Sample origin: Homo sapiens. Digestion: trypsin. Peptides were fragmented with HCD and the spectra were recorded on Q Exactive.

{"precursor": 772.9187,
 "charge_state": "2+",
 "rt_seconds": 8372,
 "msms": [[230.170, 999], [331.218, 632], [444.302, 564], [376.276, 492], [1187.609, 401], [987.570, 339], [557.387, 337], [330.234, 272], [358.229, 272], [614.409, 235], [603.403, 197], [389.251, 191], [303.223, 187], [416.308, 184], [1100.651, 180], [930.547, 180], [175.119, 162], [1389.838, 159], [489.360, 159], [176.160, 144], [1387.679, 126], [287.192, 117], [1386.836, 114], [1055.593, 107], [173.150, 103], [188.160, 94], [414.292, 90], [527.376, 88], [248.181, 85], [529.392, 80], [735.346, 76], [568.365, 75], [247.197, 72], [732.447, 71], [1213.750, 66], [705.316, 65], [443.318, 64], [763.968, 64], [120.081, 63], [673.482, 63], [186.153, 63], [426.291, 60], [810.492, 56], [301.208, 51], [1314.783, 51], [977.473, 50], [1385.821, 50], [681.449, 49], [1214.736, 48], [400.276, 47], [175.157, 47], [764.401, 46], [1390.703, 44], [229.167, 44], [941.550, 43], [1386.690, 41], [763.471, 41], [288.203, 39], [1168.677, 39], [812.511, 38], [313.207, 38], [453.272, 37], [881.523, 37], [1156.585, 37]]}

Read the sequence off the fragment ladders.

For the precursor at m/z 772.9187 in charge state 2+, the neutral mass is 1543.823 Da.

Start at 19.018 (water plus a proton) and follow the y series from the C-terminus:
y1 175.119: +156.101 = R
y2 288.203: +113.084 = L/I
y3 389.251: +101.048 = T
y(n) 735.346: +346.095 = a gap that fits C(+57.02) + W (order open)
y(n) 977.473: +242.127 = a gap that fits E + L/I (order open)
y(n) 1187.609: +210.136 = a gap that fits L/I + P (order open)
MH+ exceeds the last y ion by 357.22, corresponding to Q with the terminal +229.16

Reading the b ions from the N-terminus, with a proton (1.007) as the start:
b1 358.229: +357.222 = Q with the terminal +229.16
b3 568.365: +210.136 = a gap that fits L/I + P (order open)
b4 681.449: +113.084 = L/I
b5 810.492: +129.043 = E
b6 881.523: +71.031 = A
b8 1156.585: +275.062 = a gap that fits C(+57.02) + D (order open)
(MH+ - H2O) less the final b ion: 370.23 = a gap, not read here

What the steps support is [TMT6plex]-Q<gap 210.136>LEA<gap 275.062>TLR; they leave the rest open. Read L as L or I.

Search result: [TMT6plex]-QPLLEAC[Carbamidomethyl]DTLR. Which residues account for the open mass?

PL accounts for the 210.136 gap (calc. 210.137).
C[Carbamidomethyl]D accounts for the 275.062 gap (calc. 275.058).
Whole peptide: calculated 1543.823 Da, measured 1543.823.

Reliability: 0.99
Annotation:
175.119	y1+
288.203	y2+
389.251	y3+
735.346	y6+
977.473	y8+
1187.609	y10+
358.229	b1+
568.365	b3+
681.449	b4+
810.492	b5+
881.523	b6+
1156.585	b8+
330.234	a1+
764.401	precursor-NH3++
230.170	cleaved tag